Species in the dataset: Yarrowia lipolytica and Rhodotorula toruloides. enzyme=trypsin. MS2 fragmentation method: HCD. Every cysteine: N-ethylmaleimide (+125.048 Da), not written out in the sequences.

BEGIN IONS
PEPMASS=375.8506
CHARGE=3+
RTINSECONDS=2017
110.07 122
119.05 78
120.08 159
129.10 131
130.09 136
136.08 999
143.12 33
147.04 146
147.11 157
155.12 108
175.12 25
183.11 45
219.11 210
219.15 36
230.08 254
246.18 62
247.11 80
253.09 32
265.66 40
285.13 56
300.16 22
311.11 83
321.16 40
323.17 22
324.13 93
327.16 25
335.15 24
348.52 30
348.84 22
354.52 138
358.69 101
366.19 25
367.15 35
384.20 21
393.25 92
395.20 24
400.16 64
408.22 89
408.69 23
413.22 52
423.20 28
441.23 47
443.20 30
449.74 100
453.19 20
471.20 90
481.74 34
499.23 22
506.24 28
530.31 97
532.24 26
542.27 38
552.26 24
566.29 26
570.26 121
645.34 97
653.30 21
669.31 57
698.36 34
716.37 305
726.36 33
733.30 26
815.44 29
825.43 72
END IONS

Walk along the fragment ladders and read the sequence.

From precursor m/z 375.8506 and charge 3+, the neutral mass comes to 1124.530 Da.

y series, read from the C-terminus, starting from water plus a proton (19.018):
y1 147.11: +128.09 = K
y2 246.18: +99.07 = V
y3 393.25: +147.07 = F
y4 530.31: +137.06 = H
y5 645.34: +115.03 = D
y6 716.37: +71.03 = A
y7 815.44: +99.07 = V
Spacing between the final y ion and MH+: 310.10 = maybe M(+15.99) + Y; order not shown

In the b series, reading runs from the N-terminus and begins at a proton (1.007):
b2 311.11: +310.10 = maybe M(+15.99) + Y; order not shown
b 733.30: +422.19 = a gap, left open
From the end of the b ladder to the whole peptide (MH+, less water): 374.23 = a gap, left open

Reading, N- to C-terminus: {310.10}VADHFVK (unresolved stretches are given as masses).

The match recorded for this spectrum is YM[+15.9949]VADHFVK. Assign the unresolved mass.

YM[+15.9949] weighs 310.099, for the gap of 310.10.
The whole peptide comes to 1124.532 Da, against 1124.530 measured.

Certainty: 0.99
Peak identities: 110.07 (imm H), 120.08 (imm F), 129.10 (y1-H2O), 130.09 (y1-NH3), 136.08 (imm Y), 147.11 (y1), 246.18 (y2), 247.11 (b2-CH4SO), 253.09 (DH internal), 265.66 (y4 2+), 285.13 (HF internal), 311.11 (b2), 323.17 (y5 2+), 324.13 (ADH internal), 354.52 (precursor-CH4SO 3+), 358.69 (y6 2+), 367.15 (b6 2+), 384.20 (HFV internal), 393.25 (y3), 400.16 (DHF internal), 408.22 (y7 2+), 423.20 (VADH internal), 449.74 (y8-CH4SO 2+), 471.20 (ADHF internal), 481.74 (y8 2+), 499.23 (DHFV internal), 530.31 (y4), 532.24 (b5-CH4SO), 645.34 (y5), 698.36 (y6-H2O), 716.37 (y6), 733.30 (b6), 815.44 (y7)